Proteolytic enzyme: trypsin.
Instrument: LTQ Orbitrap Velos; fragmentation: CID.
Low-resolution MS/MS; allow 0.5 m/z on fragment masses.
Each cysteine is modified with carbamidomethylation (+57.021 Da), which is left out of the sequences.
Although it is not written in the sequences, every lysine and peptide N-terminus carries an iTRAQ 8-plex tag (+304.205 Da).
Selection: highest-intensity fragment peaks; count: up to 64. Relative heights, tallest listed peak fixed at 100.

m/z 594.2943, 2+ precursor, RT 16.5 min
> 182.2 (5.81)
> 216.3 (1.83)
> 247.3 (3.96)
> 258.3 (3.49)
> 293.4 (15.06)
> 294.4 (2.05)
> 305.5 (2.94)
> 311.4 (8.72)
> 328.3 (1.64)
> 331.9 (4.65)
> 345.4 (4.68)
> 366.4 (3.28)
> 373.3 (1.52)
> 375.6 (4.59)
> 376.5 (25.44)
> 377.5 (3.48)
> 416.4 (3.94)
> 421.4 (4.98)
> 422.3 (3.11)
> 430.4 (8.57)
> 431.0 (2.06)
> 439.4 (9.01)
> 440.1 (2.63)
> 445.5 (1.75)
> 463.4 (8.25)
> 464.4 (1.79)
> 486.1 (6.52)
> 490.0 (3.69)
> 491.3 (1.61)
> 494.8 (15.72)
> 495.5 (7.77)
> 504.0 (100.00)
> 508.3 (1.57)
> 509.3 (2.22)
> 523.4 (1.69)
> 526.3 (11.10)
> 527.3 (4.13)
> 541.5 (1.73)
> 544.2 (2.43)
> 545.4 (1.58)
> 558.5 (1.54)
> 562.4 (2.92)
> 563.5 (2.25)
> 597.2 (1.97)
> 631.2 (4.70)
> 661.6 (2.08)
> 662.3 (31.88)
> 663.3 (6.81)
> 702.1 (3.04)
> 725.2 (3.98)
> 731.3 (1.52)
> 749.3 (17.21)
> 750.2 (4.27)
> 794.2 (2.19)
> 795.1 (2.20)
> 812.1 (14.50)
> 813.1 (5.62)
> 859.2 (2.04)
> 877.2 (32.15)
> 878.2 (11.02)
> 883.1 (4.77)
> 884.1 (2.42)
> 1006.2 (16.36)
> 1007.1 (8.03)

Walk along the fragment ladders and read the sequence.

The neutral mass of the precursor (m/z 594.2943, 2+) is 1186.574 Da.

y fragments, read from the C-terminus, starting with one water and one proton (19.018):
y1 182.2: +163.2 = Y
y2 311.4: +129.2 = E
y3 439.4: +128.0 = Q
y4 526.3: +86.9 = S
y? 812.1: +285.8 = an unresolved gap
Final y -> MH+: 375.5 = A with the terminal +304.21

Starting from a proton (1.007), the b series reads from the N-terminus:
b1 376.5: +375.5 = A with the terminal +304.21
b2 463.4: +86.9 = S
b4 662.3: +198.9 = a mass that would fit A + Q
b5 749.3: +87.0 = S
b6 877.2: +127.9 = Q
How far from the last b ion to MH+ minus water? 292.4 = a mass that would fit E + Y

Reading, N- to C-terminus: AS<198.9>SQEY (unresolved stretches are given as masses).

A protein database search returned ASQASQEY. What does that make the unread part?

198.9: QA, 199.096 by calculation
Total: 1186.577 Da calculated, 1186.574 Da from the precursor.

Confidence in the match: 99%
Peak assignments: y1 182.2; y2 311.4; b1 376.5; b1 isotope 377.5; y3 439.4; b2 463.4; b2 isotope 464.4; y4-NH3 509.3; y4 526.3; y4 isotope 527.3; b4 662.3; b4 isotope 663.3; b5 749.3; b5 isotope 750.2; y7 812.1; y7 isotope 813.1; b6 877.2; b6 isotope 878.2